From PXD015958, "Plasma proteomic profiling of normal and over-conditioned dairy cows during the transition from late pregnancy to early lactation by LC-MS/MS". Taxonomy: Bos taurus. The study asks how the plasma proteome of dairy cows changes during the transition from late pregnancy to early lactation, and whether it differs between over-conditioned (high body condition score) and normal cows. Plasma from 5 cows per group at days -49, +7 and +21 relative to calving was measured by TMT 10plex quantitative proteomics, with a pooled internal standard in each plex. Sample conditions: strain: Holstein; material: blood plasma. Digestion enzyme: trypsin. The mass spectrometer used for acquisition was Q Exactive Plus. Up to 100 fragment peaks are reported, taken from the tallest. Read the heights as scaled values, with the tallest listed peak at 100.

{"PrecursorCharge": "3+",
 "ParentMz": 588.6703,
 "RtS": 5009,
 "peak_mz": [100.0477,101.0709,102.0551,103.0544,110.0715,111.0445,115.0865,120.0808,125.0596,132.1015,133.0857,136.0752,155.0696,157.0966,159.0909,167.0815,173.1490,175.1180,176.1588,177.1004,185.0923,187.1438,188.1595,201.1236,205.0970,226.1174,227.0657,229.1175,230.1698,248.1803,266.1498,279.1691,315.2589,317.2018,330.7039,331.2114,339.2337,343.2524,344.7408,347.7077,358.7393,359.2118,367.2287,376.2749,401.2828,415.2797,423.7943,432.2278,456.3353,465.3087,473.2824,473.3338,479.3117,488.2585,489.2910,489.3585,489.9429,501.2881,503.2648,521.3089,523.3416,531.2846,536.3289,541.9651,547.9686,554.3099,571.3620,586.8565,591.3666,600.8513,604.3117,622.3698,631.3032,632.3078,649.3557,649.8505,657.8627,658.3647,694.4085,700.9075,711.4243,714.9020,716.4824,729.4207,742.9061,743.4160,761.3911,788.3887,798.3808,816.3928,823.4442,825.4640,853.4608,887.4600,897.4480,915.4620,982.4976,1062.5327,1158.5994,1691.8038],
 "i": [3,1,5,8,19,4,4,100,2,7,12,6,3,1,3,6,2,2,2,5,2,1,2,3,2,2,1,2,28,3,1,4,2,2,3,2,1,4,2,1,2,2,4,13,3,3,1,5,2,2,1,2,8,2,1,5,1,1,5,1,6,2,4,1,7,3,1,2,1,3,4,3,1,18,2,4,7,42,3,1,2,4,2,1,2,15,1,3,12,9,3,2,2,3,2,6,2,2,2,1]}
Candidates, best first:
#1 [TMT6plex]-EK[TMT6plex]LQNEDLGFL, probability 99%
Mods: a TMT 6/10/11-plex tag on the N-terminus and a TMT 6/10/11-plex tag on K2 | Formula: C74[13C]8H132N16[15N]2O24 | Monoisotopic mass: 1762.9871 Da | Share of listed intensity explained: 45% | Bond coverage: 10 of 10 | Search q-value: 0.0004 | Source protein: Complement factor B (CFB, P81187) | Protein positions: 751-761 | Taxon: Bos taurus | Precursor neutral mass: 1762.989 Da
Peak labels: 132.1015 (y1), 279.1691 (y2), 359.2118 (b1), 358.7393 (b2++), 415.2797 (b3++), 479.3117 (b4++), 536.3289 (b5++), 600.8513 (b6++), 658.3647 (b7++), 714.9020 (b8++), 743.4160 (b9++), 649.3557 (b7-H2O++), 649.8505 (b7-NH3++), 101.0709 (Imm-Q), 102.0551 (Imm-E), 120.0808 (Imm-F), 230.1698 (whole tag)